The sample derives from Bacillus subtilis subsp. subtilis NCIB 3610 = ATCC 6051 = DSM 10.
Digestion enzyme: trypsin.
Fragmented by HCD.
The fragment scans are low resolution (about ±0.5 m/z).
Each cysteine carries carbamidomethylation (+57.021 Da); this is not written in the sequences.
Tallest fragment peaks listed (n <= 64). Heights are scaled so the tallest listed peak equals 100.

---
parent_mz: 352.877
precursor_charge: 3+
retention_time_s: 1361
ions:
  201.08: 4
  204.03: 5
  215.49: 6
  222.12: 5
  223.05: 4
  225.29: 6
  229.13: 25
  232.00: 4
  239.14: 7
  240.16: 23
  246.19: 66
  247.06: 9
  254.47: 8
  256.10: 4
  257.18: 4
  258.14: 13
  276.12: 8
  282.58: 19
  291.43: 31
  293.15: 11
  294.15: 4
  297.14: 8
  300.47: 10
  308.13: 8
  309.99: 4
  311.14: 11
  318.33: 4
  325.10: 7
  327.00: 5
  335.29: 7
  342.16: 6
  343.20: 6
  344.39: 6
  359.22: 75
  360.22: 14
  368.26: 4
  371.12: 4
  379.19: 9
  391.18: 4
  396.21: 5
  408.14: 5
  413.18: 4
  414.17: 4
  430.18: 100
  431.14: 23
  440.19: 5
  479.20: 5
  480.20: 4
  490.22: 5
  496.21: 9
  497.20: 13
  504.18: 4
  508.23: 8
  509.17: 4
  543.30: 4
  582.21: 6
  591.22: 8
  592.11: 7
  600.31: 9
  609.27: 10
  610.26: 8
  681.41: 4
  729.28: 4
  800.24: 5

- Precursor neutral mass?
  1055.609 Da [(m/z − 1.00728) × 3].

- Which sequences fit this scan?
  QKAEGLAIAR (0.99)

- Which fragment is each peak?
  y4 430.18, y3 359.22, y2 246.19, b2-NH3 240.16, y4 iso1 431.14, y3 iso1 360.22, b3-NH3 311.14, b6-H2O 609.27, y6++ 300.47, y6 600.31, b5-H2O 496.21, b2-H2O 239.14, y7 729.28, y5 543.30

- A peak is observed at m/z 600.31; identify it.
  The ion y6 accounts for m/z 600.31: the last 6 residues (GLAIAR), charge 1+.

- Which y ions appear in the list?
  y2, y3, y4, y5, y6 and y7.